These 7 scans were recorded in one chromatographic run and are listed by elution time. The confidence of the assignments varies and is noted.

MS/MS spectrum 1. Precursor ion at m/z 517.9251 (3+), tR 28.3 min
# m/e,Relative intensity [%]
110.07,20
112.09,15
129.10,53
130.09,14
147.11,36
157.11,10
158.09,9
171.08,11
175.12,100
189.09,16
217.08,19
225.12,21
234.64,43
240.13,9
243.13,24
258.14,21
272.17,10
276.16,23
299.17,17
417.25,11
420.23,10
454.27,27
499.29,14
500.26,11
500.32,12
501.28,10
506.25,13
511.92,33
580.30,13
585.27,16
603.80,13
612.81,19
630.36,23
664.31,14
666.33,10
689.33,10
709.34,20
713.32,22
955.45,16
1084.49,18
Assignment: [+42.0106]-EREQQIEEHRR 0.70
Ion assignments: immonium H at 110.07, immonium R-17 at 112.09, y1-18 at 157.11, y1-17 at 158.09, y1 at 175.12, int. IE-18 at 225.12, y3^2 at 234.64, int. IE at 243.13, y4^2 at 299.17, y6^2 at 420.23, p-18^3 at 511.92, y4-17 at 580.30, b4 at 585.27, y9-18^2 at 603.80, y9^2 at 612.81, b10^2 at 689.33, y5-17 at 709.34, b5 at 713.32, b7 at 955.45, b8 at 1084.49

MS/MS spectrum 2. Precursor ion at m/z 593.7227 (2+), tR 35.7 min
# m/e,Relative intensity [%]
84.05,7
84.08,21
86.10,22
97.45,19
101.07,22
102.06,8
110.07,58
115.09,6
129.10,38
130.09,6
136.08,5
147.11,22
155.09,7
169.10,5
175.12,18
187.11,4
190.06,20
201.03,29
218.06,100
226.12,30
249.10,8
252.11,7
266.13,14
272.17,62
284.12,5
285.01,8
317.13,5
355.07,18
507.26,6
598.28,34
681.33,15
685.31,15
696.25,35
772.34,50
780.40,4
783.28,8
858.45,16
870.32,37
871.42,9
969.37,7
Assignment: GC[+57.0215]VSSPC[+57.0215]S[+79.9663]PR 0.99
Ion assignments: int. VS-18 at 169.10, y1 at 175.12, int. VS at 187.11, a2 at 190.06, b2 at 218.06, y2 at 272.17, b3 at 317.13, y5-98 at 598.28, y6-98 at 685.31, y5 at 696.25, y7-98 at 772.34, y6 at 783.28, y7 at 870.32

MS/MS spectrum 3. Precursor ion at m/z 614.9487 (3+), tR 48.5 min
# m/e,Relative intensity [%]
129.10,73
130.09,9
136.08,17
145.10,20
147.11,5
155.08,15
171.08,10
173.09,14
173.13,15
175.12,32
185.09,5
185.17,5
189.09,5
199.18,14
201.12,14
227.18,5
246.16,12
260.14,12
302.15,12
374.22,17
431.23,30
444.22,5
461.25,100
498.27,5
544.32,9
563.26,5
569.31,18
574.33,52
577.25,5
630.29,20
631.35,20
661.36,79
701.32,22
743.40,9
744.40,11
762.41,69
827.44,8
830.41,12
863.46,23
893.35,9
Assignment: MKEGMSN[+0.9840]NSTTSISQAR 0.50; else MKEGMSNN[+0.9840]STTSISQAR 0.45
Ion assignments under the best match: int. ST-18 at 171.08, int. SI-28 at 173.13, y1 at 175.12, int. ST at 189.09, int. SI at 201.12, y2 at 246.16, b2 at 260.14, y3 at 374.22, y4-17 at 444.22, y4 at 461.25, y5 at 574.33, b5 at 577.25, y6 at 661.36, y7-18 at 744.40, y7 at 762.41, y8 at 863.46, b8 at 893.35

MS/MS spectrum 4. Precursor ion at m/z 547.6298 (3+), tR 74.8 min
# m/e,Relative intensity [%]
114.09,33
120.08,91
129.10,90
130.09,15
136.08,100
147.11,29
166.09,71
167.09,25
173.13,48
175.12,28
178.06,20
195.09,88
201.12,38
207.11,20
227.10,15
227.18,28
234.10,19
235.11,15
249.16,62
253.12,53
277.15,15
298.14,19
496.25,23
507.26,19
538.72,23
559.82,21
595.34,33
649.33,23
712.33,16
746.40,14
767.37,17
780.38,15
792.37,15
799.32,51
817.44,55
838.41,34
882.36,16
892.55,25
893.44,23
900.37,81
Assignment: KVASRPGPVPEAAQSF 0.90
Ion assignments: immonium F at 120.08, y1 at 166.09, y2-18 at 235.11, y2 at 253.12, int. PEA at 298.14, b11^2 at 559.82, b12^2 at 595.34

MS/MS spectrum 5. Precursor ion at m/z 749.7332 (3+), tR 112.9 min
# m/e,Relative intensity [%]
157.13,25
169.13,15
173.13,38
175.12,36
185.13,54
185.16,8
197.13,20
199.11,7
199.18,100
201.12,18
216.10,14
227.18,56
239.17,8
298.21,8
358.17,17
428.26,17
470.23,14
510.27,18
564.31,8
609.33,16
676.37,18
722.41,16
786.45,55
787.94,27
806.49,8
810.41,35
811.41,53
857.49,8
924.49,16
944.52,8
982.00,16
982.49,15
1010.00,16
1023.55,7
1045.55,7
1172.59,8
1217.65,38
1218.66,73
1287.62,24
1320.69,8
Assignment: LAVPVVDHKN[+0.9840]GTYELVYTAR as its M+1 isotope 0.90
Ion assignments: a2 at 157.13, y1 at 175.12, b2 at 185.13, y4 at 510.27, y5 at 609.33, int. PVVDHK at 676.37, y17^2 at 982.00, y10 at 1172.59, y11 at 1287.62

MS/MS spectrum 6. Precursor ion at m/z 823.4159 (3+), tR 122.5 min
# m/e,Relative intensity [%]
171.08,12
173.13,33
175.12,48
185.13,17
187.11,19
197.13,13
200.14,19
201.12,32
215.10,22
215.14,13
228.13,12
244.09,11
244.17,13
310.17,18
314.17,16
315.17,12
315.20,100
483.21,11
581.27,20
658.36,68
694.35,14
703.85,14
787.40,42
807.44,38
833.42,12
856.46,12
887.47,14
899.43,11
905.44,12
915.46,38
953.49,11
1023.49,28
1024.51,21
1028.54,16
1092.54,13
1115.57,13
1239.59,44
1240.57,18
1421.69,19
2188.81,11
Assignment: DATGHVLLTDSELSLQEPM[+15.9949]VPAK as its M+1 isotope 0.85; else DATGHVLLTDSELSLQEP[+15.9949]MVPAK as its M+1 isotope 0.05
Ion assignments under the best match: int. VP at 197.13, y2-18 at 200.14, y2-17 at 201.12, int. LT at 215.14, y3 at 315.20, b6 at 581.27, y6 at 658.36, b7 at 694.35, y7 at 787.40, b8 at 807.44, b17^2 at 905.44, y8 at 915.46, y9 at 1028.54, b11-18 at 1092.54, y10 at 1115.57, b12 at 1239.59, b14-18 at 1421.69

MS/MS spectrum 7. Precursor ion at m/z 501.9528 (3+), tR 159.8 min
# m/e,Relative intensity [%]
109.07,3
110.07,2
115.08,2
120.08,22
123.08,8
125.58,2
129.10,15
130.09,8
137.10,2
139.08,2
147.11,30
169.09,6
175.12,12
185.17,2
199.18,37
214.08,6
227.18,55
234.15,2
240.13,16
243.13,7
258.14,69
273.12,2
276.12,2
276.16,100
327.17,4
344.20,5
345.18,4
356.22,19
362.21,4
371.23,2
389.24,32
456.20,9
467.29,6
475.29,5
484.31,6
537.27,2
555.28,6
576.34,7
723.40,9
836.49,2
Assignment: [+42.0106]-GNLEVLLFTIQSK 0.85
Ion assignments: immonium F at 120.08, y1-18 at 129.10, y1-17 at 130.09, y1 at 147.11, b2 at 214.08, y2 at 234.15, b3 at 327.17, y3-18 at 344.20, y3-17 at 345.18, y3 at 362.21, b4 at 456.20, y4 at 475.29, b5-18 at 537.27, b5 at 555.28, y5 at 576.34, y6 at 723.40, y7 at 836.49

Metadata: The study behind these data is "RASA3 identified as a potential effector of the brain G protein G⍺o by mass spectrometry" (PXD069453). Source organism: Mus musculus. Recorded for this sample: material: whole brain lysate immunoprecipitate; treatment: anti-Gαo IP, GDP; dose: 100 µM nucleotide; extract: gel plug in-gel tryptic digest. The protein sample was treated with trypsin for digestion. Note that the data were acquired on Q Exactive Plus with HCD fragmentation.